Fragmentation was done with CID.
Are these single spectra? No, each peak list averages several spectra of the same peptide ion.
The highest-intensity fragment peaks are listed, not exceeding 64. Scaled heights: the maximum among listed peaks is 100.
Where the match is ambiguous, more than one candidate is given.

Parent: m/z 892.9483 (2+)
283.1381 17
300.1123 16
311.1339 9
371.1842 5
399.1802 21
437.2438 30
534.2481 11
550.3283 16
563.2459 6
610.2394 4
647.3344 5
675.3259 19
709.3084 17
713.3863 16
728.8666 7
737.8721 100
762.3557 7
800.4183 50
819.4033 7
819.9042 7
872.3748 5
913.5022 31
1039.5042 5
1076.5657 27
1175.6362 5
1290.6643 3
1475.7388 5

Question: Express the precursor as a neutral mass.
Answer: 1783.882 Da; that is (m/z − 1.00728) times 2.

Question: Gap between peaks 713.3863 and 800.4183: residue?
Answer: Peak-to-peak difference 87.0320; matches serine (S), residue mass 87.0320.

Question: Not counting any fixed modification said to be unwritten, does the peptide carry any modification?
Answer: No modification to report.

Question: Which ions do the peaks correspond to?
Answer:
- 437.2438: y4
- 550.3283: y5 +L
- 713.3863: y6 +Y
- 800.4183: y7 +S
- 913.5022: y8 +I
- 1076.5657: y9 +Y
- 1175.6362: y10 +V
- 1290.6643: y11 +D
- 737.8721: y13²⁺ +PS
- 819.4033: y14²⁺ +Y
- 311.1339: b2 +FY
- 610.2394: b5 +PSD
- 709.3084: b6 +V
- 872.3748: b7 +Y
- 728.8666: y13-H2O²⁺
- 283.1381: a2
- 300.1123: int PSD
- 399.1802: int PSDV
- 675.3259: int PSDVYI
- 819.9042: y14²⁺+i

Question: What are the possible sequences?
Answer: FYPSDVYISYLPLAH
Certainty: very high, 99%

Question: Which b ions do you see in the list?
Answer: b2, b5, b6 and b7.

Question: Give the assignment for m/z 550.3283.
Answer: m/z 550.3283 corresponds to y5, i.e. the last 5 residues (LPLAH), charge 1+.